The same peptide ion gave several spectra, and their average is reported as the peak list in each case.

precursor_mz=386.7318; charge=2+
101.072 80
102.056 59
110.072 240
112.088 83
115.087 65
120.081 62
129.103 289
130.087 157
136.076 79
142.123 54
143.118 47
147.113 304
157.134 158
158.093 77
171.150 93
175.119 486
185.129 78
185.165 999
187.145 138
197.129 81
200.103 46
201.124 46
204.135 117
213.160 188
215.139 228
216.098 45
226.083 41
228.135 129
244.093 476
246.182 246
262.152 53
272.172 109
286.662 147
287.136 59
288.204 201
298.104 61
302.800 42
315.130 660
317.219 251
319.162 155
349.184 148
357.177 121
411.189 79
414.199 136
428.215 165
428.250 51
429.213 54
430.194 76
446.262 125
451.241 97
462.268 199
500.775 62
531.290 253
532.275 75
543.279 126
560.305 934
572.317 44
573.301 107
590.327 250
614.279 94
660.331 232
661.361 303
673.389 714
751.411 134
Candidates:
- VLNEAVK (99%)
Elemental formula: C34H61N9O11
Calculated monoisotopic mass: 771.4491 Da
Share of listed intensity explained: 48%
Backbone bonds with an ion: 6 of 6
Protein match: Glucose-1-phosphatase (agp, P19926)
Residues: 407-413
Organism: Escherichia coli
Order not fixed by the main ion series: none
Assignments: 147.11 -> y1; 246.18 -> y2; 317.22 -> y3; 446.26 -> y4; 560.31 -> y5; 673.39 -> y6; 213.16 -> b2; 129.10 -> y1-H2O; 130.09 -> y1-NH3; 428.25 -> y4-H2O; 543.28 -> y5-NH3; 185.17 -> a2; 315.13 -> internal-NEA; 357.18 -> internal-LNE; 414.20 -> internal-NEAV; 428.22 -> internal-LNEA; 102.06 -> imm. E; 429.21 -> internal-LNEA M+1

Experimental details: In terms of species, the sample is from Escherichia coli. Fragmentation was done with HCD.